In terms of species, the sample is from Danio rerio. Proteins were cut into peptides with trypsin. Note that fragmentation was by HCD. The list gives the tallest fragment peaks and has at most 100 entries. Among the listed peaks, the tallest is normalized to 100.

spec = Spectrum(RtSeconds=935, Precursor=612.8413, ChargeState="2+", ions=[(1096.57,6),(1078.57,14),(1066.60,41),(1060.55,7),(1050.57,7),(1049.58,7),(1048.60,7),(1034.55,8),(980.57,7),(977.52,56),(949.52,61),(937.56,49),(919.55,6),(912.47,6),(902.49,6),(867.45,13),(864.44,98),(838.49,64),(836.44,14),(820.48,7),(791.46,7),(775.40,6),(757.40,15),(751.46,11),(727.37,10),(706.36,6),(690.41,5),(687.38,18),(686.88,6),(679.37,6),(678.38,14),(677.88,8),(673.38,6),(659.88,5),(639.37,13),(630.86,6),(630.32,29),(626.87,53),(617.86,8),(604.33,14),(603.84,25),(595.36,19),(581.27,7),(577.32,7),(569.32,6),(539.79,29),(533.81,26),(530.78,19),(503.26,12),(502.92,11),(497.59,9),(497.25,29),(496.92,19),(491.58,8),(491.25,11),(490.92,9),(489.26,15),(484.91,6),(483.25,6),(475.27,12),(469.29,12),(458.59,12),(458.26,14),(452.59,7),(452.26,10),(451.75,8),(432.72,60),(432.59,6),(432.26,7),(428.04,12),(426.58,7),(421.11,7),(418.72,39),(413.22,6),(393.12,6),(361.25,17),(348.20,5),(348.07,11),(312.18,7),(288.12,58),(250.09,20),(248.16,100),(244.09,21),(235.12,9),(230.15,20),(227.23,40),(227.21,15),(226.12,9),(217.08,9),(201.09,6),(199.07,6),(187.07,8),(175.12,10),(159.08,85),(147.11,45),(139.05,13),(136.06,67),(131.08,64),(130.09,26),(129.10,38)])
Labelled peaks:
  147.11 y1 +K
  248.16 y2 +T
  361.25 y3 +I
  595.36 y5 +PH
  751.46 y6 +R
  838.49 y7 +S
  937.56 y8 +V
  469.29 y8++
  1066.60 y9 +E
  533.81 y9++
  569.32 y10++ +A
  159.08 b2 +SA
  288.12 b3 +E
  630.32 b6 +VSR
  727.37 b7 +P
  864.44 b8 +H
  432.72 b8++
  977.52 b9 +I
  489.26 b9++
  1078.57 b10 +T
  539.79 b10++
  129.10 y1-H2O
  130.09 y1-NH3
  230.15 y2-H2O
  820.48 y7-H2O
  919.55 y8-H2O
  1048.60 y9-H2O
  1049.58 y9-NH3
  1060.55 b10-H2O
  530.78 b10-H2O++
  131.08 a2
  836.44 a8
  949.52 a9
  1050.57 a10
  603.84 prec-H2O++
  604.33 prec-NH3++
  201.09 int(AE)
  235.12 int(PH)
  348.20 int(PHI)
Peptide call: SAEVSRPHITK (prob. 99%)
Mods: none
Chemical formula: C52H89N17O17
Monoisotopic mass: 1223.6622 Da
Mass error: +4.7 ppm
Backbone bonds with an ion: 10 of 10
Precursor neutral mass: 1223.668 Da
Peptide ends: one end was not made by the enzyme